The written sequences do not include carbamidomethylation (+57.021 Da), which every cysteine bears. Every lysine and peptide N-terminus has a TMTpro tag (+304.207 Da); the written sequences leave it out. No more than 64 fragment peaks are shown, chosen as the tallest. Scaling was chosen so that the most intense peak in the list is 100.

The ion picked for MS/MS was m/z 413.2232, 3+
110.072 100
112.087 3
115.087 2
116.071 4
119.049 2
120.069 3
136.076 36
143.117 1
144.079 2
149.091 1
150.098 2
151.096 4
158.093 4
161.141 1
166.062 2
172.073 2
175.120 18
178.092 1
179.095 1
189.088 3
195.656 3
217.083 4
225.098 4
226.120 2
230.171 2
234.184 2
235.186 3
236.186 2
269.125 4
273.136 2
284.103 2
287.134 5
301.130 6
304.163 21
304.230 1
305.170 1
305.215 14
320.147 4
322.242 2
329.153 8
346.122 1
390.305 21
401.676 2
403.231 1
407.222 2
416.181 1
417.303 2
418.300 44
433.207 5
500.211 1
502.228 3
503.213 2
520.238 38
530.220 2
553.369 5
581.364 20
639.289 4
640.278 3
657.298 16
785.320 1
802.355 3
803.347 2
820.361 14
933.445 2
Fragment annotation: y1 at 175.120 | y2 at 304.163 | y3 at 433.207 | y4 at 520.238 | y5 at 657.298 | y5++ at 329.153 | y6 at 820.361 | b1 at 418.300 | b2 at 581.364 | b4++ at 403.231 | y1-NH3 at 158.093 | y2-NH3 at 287.134 | y3-NH3 at 416.181 | y4-H2O at 502.228 | y4-NH3 at 503.213 | y5-H2O at 639.289 | y5-H2O++ at 320.147 | y6-H2O at 802.355 | y6-H2O++ at 401.676 | a1 at 390.305 | a2 at 553.369 | precursor-H2O+++ at 407.222 | internal SE-CO at 189.088 | internal SE at 217.083 | internal HS at 225.098 | internal YH-CO at 273.136 | internal YH at 301.130 | imm(H) at 110.072 | imm(R-NH3) at 112.087 | imm(Y) at 136.076 | tag ion at 305.215
Proposed sequence: IYHSEER
Chance of being right: 0.99
Alternative assignments: nothing close
Mods: only the fixed ones; Formula: C48[13C]7H85N13[15N]2O17; Calculated monoisotopic mass: 1236.6423 Da; Error: +4.4 ppm; Intensity explained: 86%; Backbone bonds with an ion: 6 of 6; Organism: Mus musculus; Precursor neutral mass: 1236.648 Da

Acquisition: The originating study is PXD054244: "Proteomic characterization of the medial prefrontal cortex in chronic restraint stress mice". Derived from Mus musculus. Conditions of this sample: material: medial prefrontal cortex. Protein digestion was performed with trypsin. Acquired on Orbitrap Fusion Lumos.